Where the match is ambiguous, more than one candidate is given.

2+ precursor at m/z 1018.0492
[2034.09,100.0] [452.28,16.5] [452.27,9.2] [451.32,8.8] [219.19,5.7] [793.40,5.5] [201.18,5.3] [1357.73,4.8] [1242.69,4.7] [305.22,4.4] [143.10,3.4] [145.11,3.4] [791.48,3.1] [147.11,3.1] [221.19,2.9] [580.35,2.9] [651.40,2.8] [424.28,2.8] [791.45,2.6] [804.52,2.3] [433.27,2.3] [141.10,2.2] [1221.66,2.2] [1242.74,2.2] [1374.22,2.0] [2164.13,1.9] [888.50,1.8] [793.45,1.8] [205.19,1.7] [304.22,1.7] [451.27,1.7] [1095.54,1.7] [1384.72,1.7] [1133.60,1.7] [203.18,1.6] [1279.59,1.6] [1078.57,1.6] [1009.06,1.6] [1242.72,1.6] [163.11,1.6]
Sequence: (+304.21)-FPEN(+0.98)SVELYAEK(+304.21)
Match confidence: 99%
Runners-up: none in contention
Elemental formula: C79[13C]14H143N19[15N]2O29
Calculated monoisotopic mass: 2034.0771 Da
Bond coverage: 6 of 11
From protein: KH type-2 domain-containing protein (Ahy_A03g013881, A0A445DWK8)
Location: 79-90
Species: Arachis hypogaea
Neutral mass: 2034.084 Da
Order not fixed by the main ion series: P2-E3, S5-Y9
Peak assignments: [(452.28, "b1"), (451.32, "y1"), (793.40, "b4"), (1357.73, "y9"), (1242.69, "y8"), (580.35, "y2"), (651.40, "y3"), (1384.72, "b9"), (1009.06, "prec-H2O^2+")]

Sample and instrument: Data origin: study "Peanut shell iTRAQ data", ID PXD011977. The sample comes from Arachis hypogaea. The sample: run type: fraction series; material: shell; extract: high-pH reversed-phase peptide fraction; itraq channels: mixed treatment conditions. The proteins had been digested by trypsin. Mass spectrometer used: TripleTOF 5600.